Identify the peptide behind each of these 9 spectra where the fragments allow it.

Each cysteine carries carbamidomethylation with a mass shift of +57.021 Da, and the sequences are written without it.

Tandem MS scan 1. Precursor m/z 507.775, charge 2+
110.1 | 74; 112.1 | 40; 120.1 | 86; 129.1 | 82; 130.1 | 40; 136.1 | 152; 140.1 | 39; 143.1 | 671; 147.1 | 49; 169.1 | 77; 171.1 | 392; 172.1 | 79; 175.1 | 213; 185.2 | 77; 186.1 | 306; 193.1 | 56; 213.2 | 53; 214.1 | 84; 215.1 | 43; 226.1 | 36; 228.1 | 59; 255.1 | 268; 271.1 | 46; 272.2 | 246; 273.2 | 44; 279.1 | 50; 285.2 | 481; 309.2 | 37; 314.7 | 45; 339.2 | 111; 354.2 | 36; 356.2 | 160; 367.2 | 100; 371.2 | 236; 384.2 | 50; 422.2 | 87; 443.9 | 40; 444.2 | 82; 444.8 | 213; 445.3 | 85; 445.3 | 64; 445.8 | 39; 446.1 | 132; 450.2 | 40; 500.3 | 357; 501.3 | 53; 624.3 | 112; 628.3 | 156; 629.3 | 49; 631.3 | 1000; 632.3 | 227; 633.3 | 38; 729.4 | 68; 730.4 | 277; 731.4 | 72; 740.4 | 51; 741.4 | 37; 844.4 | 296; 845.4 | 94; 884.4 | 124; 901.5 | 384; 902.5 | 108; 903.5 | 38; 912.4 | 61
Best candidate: unassigned
Precursor neutral mass: 1013.535 Da

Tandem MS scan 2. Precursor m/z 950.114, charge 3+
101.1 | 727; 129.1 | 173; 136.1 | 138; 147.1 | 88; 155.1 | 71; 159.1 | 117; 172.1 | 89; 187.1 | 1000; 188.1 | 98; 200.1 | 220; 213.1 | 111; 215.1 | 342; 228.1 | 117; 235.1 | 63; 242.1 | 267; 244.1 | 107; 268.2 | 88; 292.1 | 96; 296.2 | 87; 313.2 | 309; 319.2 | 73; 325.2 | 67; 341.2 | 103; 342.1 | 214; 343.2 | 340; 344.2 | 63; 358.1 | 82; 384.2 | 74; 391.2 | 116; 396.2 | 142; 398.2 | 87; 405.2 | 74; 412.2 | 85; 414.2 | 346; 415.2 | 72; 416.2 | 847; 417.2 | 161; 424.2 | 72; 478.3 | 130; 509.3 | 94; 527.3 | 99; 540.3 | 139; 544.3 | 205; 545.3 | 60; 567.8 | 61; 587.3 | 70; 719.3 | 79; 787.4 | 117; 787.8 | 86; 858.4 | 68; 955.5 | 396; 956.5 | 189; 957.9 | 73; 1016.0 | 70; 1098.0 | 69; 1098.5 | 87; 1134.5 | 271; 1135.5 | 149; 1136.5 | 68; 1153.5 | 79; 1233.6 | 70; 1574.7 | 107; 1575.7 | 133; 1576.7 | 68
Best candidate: none found
Precursor neutral mass: 2847.320 Da

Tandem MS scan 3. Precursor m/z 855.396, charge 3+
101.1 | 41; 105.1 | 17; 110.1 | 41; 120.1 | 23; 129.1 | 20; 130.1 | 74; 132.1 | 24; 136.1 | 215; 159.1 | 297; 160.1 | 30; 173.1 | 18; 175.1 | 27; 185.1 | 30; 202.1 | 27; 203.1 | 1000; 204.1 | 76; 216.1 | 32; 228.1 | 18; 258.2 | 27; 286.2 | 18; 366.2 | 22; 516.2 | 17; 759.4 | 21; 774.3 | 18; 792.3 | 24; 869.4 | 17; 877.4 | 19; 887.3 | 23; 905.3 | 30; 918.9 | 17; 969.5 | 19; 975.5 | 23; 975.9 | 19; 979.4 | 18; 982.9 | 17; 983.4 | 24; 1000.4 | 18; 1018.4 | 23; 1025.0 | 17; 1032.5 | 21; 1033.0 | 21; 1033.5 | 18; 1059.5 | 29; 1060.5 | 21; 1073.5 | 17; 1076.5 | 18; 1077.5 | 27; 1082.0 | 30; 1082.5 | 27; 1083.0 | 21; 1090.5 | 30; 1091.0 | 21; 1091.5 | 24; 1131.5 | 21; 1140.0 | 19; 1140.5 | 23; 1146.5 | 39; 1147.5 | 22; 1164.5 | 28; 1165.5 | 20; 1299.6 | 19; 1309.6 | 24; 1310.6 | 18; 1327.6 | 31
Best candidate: KSSVVIIDDVY(+79.97)MLLFM(+15.99)T(+79.97)LDGK selected as M+1, probability 50% / KSSVVIIDDVY(+79.97)M(+15.99)LLFMT(+79.97)LDGK selected as M+1, probability 40%
Same sequence; the site is what is uncertain.
Precursor neutral mass: 2563.166 Da (M+1 peak)
Labelled peaks under the best match: y1-NH3+ = 130.1, a1+ = 101.1, b2+ = 216.1, y5-H3PO4++ = 258.2, immonium F = 120.1, y15++ = 975.5, b11+ = 1299.6

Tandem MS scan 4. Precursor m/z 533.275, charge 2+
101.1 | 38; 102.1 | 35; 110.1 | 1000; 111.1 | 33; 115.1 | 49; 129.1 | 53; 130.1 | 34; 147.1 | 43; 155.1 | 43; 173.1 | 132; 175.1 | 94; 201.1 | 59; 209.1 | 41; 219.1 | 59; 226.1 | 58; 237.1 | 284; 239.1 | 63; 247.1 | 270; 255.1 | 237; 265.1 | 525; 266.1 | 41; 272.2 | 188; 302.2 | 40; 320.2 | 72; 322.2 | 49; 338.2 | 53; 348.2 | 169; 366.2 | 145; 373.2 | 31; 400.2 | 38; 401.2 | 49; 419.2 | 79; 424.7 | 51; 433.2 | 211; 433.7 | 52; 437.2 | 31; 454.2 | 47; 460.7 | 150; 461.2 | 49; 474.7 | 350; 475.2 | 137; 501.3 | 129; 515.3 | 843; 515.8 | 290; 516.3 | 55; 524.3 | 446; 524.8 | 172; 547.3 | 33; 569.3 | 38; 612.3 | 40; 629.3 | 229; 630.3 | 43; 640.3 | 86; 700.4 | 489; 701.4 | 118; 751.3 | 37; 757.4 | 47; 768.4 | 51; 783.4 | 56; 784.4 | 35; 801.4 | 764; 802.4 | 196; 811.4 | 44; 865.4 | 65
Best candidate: unknown
Precursor neutral mass: 1064.535 Da

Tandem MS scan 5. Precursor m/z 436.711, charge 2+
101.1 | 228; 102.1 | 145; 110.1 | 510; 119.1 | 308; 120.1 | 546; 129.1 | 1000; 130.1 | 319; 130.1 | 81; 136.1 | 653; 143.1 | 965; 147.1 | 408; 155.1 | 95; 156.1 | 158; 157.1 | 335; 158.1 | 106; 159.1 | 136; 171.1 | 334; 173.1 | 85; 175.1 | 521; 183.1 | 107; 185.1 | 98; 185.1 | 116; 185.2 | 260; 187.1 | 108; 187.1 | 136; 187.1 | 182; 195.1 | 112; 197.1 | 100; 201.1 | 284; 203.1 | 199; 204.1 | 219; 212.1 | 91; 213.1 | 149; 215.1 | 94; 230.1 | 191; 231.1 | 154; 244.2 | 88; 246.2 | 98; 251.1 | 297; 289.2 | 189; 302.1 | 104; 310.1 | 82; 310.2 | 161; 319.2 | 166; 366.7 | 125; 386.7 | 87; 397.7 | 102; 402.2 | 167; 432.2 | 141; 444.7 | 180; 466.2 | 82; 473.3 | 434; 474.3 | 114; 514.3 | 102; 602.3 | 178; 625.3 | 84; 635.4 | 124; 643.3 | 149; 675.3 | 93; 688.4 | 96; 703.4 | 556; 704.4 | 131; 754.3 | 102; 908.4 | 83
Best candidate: no reliable match
Precursor neutral mass: 871.407 Da

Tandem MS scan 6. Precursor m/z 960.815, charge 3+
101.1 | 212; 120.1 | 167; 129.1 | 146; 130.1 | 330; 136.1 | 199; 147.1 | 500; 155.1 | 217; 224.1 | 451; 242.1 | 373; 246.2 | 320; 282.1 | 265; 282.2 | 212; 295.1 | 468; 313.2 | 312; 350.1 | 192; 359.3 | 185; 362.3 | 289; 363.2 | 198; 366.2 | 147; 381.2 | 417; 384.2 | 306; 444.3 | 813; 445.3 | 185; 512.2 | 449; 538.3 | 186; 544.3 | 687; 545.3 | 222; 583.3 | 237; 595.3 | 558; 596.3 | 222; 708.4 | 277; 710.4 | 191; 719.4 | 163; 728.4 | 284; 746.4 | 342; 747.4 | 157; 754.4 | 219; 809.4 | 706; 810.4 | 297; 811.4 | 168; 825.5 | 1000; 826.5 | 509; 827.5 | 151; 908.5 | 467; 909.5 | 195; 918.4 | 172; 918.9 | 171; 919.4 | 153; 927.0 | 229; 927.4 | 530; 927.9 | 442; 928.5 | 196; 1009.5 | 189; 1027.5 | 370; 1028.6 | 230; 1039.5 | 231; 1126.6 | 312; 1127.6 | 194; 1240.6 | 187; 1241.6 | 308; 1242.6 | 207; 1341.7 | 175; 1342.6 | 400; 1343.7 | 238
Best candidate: unassigned
Precursor neutral mass: 2879.423 Da

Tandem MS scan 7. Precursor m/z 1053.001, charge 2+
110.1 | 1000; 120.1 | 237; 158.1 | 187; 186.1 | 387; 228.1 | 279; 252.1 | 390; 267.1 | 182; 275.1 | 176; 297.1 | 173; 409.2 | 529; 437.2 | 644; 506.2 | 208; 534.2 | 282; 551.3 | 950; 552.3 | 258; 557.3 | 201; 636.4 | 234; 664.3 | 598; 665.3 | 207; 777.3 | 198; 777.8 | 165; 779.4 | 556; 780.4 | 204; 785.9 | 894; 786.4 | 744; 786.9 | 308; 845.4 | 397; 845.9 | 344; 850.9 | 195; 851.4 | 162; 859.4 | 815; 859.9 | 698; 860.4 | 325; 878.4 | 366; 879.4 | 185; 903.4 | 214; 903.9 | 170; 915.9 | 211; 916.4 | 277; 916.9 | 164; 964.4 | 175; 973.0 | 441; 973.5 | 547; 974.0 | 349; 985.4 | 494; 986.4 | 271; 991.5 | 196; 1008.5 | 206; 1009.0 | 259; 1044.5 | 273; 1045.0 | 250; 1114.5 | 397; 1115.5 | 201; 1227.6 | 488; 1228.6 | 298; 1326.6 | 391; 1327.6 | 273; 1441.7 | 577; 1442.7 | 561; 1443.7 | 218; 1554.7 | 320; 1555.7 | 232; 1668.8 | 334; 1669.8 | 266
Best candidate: no reliable match
Precursor neutral mass: 2103.987 Da

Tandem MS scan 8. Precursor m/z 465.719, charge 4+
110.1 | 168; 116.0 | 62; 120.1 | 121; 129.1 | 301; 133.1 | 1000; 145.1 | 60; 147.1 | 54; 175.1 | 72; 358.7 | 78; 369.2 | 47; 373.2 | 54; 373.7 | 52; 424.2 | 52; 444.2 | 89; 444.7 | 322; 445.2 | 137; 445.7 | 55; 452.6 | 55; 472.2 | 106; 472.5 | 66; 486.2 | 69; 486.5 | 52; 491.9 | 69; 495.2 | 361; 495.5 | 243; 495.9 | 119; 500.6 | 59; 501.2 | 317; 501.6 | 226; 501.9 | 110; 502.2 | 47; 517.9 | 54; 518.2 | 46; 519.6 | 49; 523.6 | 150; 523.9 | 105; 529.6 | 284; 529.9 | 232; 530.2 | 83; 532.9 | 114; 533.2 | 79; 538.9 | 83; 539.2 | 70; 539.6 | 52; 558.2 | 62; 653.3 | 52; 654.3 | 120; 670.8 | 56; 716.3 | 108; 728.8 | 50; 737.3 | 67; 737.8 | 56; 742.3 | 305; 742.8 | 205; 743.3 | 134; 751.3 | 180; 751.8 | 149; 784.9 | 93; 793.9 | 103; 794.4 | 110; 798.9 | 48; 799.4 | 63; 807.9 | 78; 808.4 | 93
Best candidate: FN(+0.98)LEHMRYAEIVT(+79.97)R, probability 60% / FNLEHMRYAEIVT(+79.97)R selected as M+1, probability 20% / FNLEHMRY(+79.97)AEIVTR selected as M+1, probability 10%
Precursor neutral mass: 1858.847 Da
Labelled peaks under the best match: y8-H3PO4++ = 495.2, y11++ = 742.8, y6-NH3+ = 751.3, immonium H = 110.1, immonium F = 120.1, b13-H3PO4++ = 794.4, y13-H3PO4++ = 807.9, y1+ = 175.1, y12++ = 799.4

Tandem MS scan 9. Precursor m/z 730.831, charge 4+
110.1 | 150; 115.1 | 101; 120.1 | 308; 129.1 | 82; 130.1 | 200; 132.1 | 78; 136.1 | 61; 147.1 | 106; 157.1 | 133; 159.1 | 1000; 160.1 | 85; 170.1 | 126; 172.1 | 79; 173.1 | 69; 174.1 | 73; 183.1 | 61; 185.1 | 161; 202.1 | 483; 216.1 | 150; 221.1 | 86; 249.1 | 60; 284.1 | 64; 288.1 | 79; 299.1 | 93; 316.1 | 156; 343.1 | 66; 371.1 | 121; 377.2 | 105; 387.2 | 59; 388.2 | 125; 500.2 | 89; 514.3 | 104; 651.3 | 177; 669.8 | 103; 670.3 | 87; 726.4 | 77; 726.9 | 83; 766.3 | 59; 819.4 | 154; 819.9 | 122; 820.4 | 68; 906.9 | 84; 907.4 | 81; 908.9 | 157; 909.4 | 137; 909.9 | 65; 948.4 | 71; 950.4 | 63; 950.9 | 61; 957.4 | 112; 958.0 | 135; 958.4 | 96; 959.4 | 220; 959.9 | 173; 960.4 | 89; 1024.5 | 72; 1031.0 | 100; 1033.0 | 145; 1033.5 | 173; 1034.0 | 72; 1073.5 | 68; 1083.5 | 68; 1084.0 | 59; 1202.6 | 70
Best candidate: no confident match
Precursor neutral mass: 2919.295 Da

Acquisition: Biological source: Oryza sativa. Spectrometer: LTQ Orbitrap Velos. Fragment masses are of low resolution, good to about 0.5 m/z.